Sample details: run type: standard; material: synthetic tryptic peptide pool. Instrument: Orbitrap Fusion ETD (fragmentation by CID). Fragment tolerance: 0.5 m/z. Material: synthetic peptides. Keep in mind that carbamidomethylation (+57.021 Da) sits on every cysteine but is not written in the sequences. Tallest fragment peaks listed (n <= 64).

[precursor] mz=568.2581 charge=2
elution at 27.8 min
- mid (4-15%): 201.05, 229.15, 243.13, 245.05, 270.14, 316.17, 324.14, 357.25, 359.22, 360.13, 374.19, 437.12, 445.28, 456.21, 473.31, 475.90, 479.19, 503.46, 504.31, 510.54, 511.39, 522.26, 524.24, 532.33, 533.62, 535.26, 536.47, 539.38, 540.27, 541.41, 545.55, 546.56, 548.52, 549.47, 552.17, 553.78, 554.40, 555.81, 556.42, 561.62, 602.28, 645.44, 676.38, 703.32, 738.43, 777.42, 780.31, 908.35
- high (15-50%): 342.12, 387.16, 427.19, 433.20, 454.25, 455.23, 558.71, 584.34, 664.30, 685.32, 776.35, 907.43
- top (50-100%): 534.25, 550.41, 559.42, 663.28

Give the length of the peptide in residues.
It has 9 residues.

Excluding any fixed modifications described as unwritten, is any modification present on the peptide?
Nope.

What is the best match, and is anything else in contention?
  EVMLETYNH (99%)

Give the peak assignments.
a_2 201.05, b_2 229.15, y_2 270.14, b_3-H2O 342.12, b_3 360.13, y_3 433.20, y_7 2+ 454.25, b_4-H2O 455.23, b_4-H2O 13C 456.21, b_4 473.31, y_4 534.25, y_4 13C 535.26, parent-H2O 2+ 559.42, b_5-H2O 584.34, b_5 602.28, y_5 663.28, y_5 13C 664.30, b_6-H2O 685.32, b_6 703.32, y_6 776.35, y_6 13C 777.42, y_7 907.43, y_7 13C 908.35

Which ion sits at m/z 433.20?
The ion y_3 accounts for m/z 433.20: the last 3 residues (YNH), charge 1+.

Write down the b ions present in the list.
b2, b3, b4, b5 and b6.